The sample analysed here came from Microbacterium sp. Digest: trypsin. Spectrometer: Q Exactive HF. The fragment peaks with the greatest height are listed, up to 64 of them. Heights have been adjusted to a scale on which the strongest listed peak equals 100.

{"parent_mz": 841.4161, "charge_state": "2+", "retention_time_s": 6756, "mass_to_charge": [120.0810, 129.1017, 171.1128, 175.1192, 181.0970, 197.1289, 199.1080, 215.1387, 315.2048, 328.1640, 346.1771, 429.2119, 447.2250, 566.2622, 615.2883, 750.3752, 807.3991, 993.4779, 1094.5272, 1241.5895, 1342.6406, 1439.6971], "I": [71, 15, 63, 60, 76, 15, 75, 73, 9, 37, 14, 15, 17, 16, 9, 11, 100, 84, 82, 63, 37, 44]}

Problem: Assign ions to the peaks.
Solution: 175.1192 is y1 +R, 566.2622 is y4 +FQ(+0.98)D, 750.3752 is y6 +AI, 807.3991 is y7 +G, 993.4779 is y8 +W, 1094.5272 is y9 +T, 1241.5895 is y10 +F, 1342.6406 is y11 +T, 1439.6971 is y12 +P, 215.1387 is a2, 171.1128 is internal PT-28, 181.0970 is internal PT-18, 199.1080 is internal PT, 328.1640 is internal PTF-18, 346.1771 is internal PTF, 447.2250 is internal PTFT, 120.0810 is immonium F

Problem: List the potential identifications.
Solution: EIPTFTWGAIFQ(+0.98)DR
Chance of being right: 95%

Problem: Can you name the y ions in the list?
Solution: y1, y4, y6, y7, y8, y9, y10, y11 and y12.

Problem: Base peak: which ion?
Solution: At m/z 807.3991 the ion is y7, which denotes the last 7 residues (GAIFQDR), charge 1+.